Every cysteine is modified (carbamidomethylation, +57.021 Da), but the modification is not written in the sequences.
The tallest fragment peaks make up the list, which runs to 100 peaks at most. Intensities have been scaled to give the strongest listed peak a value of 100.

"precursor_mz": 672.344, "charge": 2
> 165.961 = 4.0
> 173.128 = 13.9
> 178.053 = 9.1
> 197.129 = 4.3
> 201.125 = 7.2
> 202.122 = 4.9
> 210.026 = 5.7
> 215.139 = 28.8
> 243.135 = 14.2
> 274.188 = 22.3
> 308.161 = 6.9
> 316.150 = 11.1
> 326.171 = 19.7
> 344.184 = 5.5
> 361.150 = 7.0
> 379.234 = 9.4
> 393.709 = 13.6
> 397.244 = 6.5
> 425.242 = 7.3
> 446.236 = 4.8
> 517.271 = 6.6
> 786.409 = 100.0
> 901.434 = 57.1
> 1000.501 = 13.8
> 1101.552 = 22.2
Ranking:
  ELTVDPTAAGDVR	0.99
Mods: none; Chemical formula: C56H94N16O22; Monoisotopic mass: 1342.6729 Da; Bonds covered: 7 of 12; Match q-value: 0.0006; Precursor neutral mass: 1342.673 Da
Identified fragments:
- TV-CO internal, 173.128
- TV internal, 201.125
- a2, 215.139
- b2, 243.135
- y2, 274.188
- TVD internal, 316.150
- b3-H2O, 326.171
- b3, 344.184
- y8²⁺, 393.709
- b4-H2O, 425.242
- y4, 446.236
- y5, 517.271
- y8, 786.409
- y9, 901.434
- y10, 1000.501
- y11, 1101.552

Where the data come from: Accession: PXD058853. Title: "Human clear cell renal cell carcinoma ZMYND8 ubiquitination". The sample comes from Homo sapiens. Conditions of this sample: strain: HEK293T; material: cell lysate immunoprecipitate; genotype: overexpression of tagged ZMYND8, ubiquitin and SPOP. The protein sample was treated with trypsin for digestion. The peptides were measured on LTQ Orbitrap Elite. Fragment m/z values are singly charged equivalents where a charge could be assigned, and as recorded otherwise.